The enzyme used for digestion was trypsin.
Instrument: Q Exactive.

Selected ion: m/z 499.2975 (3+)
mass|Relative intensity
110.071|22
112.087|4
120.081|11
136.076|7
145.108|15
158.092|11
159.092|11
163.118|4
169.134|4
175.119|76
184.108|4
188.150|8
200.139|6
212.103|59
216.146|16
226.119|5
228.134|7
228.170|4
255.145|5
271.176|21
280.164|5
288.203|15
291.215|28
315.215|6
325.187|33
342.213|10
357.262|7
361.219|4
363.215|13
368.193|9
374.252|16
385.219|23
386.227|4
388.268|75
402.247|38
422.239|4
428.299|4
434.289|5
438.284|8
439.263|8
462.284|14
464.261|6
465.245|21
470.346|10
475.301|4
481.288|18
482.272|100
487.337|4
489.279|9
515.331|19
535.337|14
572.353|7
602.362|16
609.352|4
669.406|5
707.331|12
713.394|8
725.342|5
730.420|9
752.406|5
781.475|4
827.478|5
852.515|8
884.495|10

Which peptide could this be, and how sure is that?
1. [+144.1021]-SGLIPGPQLQSVR: 0.99

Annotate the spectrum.
Imm-R-NH3 at 112.087 | whole tag at 145.108 | y1-NH3 at 158.092 | y1 at 175.119 | y3 at 361.219 | a3 at 374.252 | b3 at 402.247 | y9-H2O^2 at 482.272 | a4 at 487.337 | y4 at 489.279 | b4 at 515.331 | y5 at 602.362 | b6 at 669.406 | y6-NH3 at 713.394 | y6 at 730.420 | y7 at 827.478 | y8 at 884.495